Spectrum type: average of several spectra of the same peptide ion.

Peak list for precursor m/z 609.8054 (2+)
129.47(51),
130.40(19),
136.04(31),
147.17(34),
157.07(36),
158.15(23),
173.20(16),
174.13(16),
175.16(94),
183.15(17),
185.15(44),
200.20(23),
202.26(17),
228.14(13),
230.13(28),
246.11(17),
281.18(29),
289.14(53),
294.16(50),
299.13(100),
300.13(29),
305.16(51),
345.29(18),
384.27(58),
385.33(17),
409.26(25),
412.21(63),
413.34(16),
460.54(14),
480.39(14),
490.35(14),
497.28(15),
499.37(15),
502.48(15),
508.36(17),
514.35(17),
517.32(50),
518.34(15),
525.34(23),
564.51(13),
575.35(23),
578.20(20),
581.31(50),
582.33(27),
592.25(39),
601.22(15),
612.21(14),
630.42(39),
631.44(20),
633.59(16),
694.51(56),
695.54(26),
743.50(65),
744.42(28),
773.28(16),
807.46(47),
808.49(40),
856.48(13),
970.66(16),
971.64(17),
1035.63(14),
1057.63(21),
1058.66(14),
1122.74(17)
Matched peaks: b3 299.13 | b4 412.21 | a4 384.27 | y6 694.51 | y2 294.16 | y5 581.31 | y7 807.46 | b2 185.15 | a2 157.07 | y1 147.17 | b3-H2O 281.18 | y3 409.26 | b5 525.34 | b5-NH3 508.36 | b4 13C 413.34
First choice: PSNILLGDDM[+15.9949]K (prob. 0.99)
Modified residues: oxidation on M10 | Formula: C51H87N13O19S | Calculated monoisotopic mass: 1217.5962 Da | Intensity explained: 35% | Cleavages seen: 8 of 10 | Order taken from the database: P1-S2, G7-D8

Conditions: The origin of the sample is Zea mays. Ion dissociation was performed by HCD. Fragment m/z values are accurate only to about 0.5.